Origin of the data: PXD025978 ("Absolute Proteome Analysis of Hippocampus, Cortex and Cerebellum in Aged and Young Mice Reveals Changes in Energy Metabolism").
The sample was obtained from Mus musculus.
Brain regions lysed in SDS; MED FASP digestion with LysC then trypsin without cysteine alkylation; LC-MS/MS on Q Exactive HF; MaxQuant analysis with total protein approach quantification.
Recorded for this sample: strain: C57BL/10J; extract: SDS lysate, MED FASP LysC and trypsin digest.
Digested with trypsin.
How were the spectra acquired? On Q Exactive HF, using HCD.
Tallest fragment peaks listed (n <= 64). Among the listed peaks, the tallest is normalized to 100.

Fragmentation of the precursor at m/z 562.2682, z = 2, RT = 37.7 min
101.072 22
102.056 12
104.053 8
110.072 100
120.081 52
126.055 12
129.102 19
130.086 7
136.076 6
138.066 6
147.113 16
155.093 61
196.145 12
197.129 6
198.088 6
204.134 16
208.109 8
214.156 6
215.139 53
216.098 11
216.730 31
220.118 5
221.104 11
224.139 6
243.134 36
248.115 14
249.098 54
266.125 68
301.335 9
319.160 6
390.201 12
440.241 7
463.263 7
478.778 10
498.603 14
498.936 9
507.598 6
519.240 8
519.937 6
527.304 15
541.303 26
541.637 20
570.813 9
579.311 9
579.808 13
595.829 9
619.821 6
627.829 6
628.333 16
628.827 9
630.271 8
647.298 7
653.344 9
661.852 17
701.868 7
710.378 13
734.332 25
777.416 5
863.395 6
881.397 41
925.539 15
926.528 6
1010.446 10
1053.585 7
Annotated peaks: a_2 (215.139) | imm. F (120.081) | y_8 (881.397) | b_2 (243.134) | b_6 (734.332) | imm. Q (101.072) | y_1-H2O (129.102) | y_2 (204.134) | y_1 (147.113) | b_3 (390.201) | imm. E (102.056) | y_9 (1010.446) | y_6-NH3 (630.271) | y_5 (519.240) | y_6 (647.298) | y_1-NH3 (130.086) | y_3 (319.160) | y_8-H2O (863.395)
Assignment: LEFSQEAN(+0.98)GK
ID confidence: 99%
Mods: deamidation on N8
Calculated mass: 1122.5193 Da
Precursor mass error: +2.2 ppm
Share of listed intensity explained: 33%
Protein: Ras-related protein Rab-33A (Rab33a, P97950)
Position in protein: 223-232
Taxon: Mus musculus
Order taken from the database: none